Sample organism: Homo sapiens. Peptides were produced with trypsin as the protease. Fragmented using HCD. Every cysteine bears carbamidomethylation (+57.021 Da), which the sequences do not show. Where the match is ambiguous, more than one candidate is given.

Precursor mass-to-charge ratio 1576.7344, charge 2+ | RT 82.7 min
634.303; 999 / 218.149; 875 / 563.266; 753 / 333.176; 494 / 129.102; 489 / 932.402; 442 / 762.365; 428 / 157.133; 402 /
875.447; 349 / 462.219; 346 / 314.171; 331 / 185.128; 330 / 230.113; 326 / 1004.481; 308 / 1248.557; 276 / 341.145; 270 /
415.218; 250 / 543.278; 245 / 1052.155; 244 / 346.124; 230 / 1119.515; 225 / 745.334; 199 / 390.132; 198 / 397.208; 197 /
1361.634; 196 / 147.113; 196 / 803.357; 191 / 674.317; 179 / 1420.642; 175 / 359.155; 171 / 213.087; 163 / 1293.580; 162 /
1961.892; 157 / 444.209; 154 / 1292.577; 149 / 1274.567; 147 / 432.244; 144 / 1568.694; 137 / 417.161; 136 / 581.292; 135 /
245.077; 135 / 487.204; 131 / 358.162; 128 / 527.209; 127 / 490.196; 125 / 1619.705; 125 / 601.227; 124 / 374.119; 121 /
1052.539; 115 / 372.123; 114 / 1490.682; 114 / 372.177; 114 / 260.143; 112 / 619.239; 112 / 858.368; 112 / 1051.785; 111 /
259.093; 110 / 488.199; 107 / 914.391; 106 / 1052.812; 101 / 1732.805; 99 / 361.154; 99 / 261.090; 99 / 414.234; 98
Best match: ALETQMEEMKTQLEELEDELQATEDAK
How sure: firm
Chemical formula: C130H214N32O54S2 | Theoretical neutral mass: 3151.4425 Da | Mass error: +3.7 ppm | Explained intensity: 86% | Protein: Myosin-11 (MYH11, P35749) | Organism: Homo sapiens | Observed mass: 3151.454 Da | Order not fixed by the main ion series: A1-L2, M9-T11, L13-E14
Matched peaks:
634.303; 999 [y6] / 218.149; 875 [y2] / 563.266; 753 [y5] / 333.176; 494 [y3] / 129.102; 489 [y1-H2O] / 932.402; 442 [b8] / 762.365; 428 [y7] / 157.133; 402 [a2] /
875.447; 349 [y8] / 462.219; 346 [y4] / 314.171; 331 [b3] / 185.128; 330 [b2] / 230.113; 326 [internal-TQ] / 1004.481; 308 [y9] / 1248.557; 276 [y11] / 341.145; 270 [internal-ETQ-H2O] /
415.218; 250 [b4] / 543.278; 245 [b5] / 1052.155; 244 [unassigned] / 346.124; 230 [internal-TED] / 1119.515; 225 [y10] / 745.334; 199 [y7-NH3] / 390.132; 198 [internal-MEE] / 397.208; 197 [b4-H2O] /
1361.634; 196 [y12] / 147.113; 196 [y1] / 803.357; 191 [b7] / 674.317; 179 [b6] / 1420.642; 175 [b12] / 359.155; 171 [internal-ETQ] / 213.087; 163 [unassigned] / 1293.580; 162 [b11 13C] /
1961.892; 157 [unassigned] / 444.209; 154 [y4-H2O] / 1292.577; 149 [b11] / 1274.567; 147 [b11-H2O] / 432.244; 144 [unassigned] / 1568.694; 137 [unassigned] / 417.161; 136 [internal-ATED] / 581.292; 135 [unassigned] /
245.077; 135 [internal-ED] / 487.204; 131 [internal-ELED] / 358.162; 128 [internal-LED] / 527.209; 127 [unassigned] / 490.196; 125 [internal-ETQM] / 1619.705; 125 [unassigned] / 601.227; 124 [unassigned] / 374.119; 121 [internal-EDE] /
1052.539; 115 [unassigned] / 372.123; 114 [internal-MEE-H2O] / 1490.682; 114 [y13] / 372.177; 114 [internal-LEE] / 260.143; 112 [internal-MK] / 619.239; 112 [unassigned] / 858.368; 112 [unassigned] / 1051.785; 111 [unassigned] /
259.093; 110 [internal-EE] / 488.199; 107 [unassigned] / 914.391; 106 [b8-H2O] / 1052.812; 101 [unassigned] / 1732.805; 99 [y15] / 361.154; 99 [internal-TQM] / 261.090; 99 [internal-ME] / 414.234; 98 [internal-LQAT]